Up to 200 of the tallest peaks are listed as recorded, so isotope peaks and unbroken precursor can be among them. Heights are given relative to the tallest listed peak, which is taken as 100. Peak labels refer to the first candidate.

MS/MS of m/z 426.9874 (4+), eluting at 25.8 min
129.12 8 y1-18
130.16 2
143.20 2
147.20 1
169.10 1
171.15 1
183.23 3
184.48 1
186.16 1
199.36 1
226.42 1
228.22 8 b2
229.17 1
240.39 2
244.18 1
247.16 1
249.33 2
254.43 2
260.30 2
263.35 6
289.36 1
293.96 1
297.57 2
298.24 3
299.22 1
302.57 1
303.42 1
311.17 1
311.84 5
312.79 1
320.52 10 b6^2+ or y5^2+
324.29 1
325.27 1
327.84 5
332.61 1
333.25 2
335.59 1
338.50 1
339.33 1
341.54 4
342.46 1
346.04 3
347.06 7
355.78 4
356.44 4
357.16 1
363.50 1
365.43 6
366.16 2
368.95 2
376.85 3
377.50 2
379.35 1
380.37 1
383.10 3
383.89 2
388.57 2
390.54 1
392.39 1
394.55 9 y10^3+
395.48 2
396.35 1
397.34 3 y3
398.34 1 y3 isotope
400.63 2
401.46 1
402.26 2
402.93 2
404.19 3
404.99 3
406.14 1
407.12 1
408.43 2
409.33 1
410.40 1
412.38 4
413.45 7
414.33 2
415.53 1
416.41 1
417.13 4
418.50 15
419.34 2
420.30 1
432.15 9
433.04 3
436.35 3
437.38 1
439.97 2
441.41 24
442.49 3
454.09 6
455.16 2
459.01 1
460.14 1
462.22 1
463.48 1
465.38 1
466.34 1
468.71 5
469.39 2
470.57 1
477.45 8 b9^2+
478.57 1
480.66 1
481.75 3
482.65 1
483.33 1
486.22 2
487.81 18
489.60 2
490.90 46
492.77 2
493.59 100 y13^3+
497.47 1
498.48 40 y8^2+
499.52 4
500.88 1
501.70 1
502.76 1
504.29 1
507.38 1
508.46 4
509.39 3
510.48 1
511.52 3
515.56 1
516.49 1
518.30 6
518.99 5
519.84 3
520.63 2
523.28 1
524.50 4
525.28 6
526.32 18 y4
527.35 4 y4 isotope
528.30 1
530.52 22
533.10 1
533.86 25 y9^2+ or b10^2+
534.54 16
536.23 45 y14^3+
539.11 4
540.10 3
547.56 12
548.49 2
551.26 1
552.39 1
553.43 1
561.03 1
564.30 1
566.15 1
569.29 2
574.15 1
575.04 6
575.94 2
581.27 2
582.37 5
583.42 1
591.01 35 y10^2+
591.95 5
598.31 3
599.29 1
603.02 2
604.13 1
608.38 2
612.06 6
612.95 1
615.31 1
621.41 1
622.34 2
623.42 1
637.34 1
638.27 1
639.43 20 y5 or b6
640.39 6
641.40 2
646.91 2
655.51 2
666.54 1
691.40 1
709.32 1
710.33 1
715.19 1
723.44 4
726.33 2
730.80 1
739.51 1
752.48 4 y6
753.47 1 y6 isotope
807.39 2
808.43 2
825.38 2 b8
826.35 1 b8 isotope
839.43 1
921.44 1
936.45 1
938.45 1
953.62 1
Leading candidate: VKPAENADQILEHLK
Chance of being right: 99%
Also possible: -
Modified residues: none
Elemental formula: C75H125N21O24
Theoretical neutral mass: 1703.9206 Da
Precursor mass error: -0.1 ppm
Share of listed intensity explained: 40%
Backbone bonds with an ion: 8 of 14
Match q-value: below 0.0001
Protein: thioredoxin-dependent peroxiredoxin (bcp, A0AAC9QU84)
Location: 137-151
Protein's organism: Eubacterium limosum
Order taken from the database: P3-E5, N6-A7, H13-K15

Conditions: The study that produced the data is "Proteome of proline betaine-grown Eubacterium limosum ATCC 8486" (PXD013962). The sample under study is from Eubacterium limosum. Recorded for this sample: strain: ATCC 8486; material: cells; medium: defined medium with 50 mM proline betaine; treatment: growth substrate proline betaine. Proteolytic enzyme: trypsin. The instrument was Orbitrap Fusion. Fragment masses are of low resolution, good to about 0.5 m/z.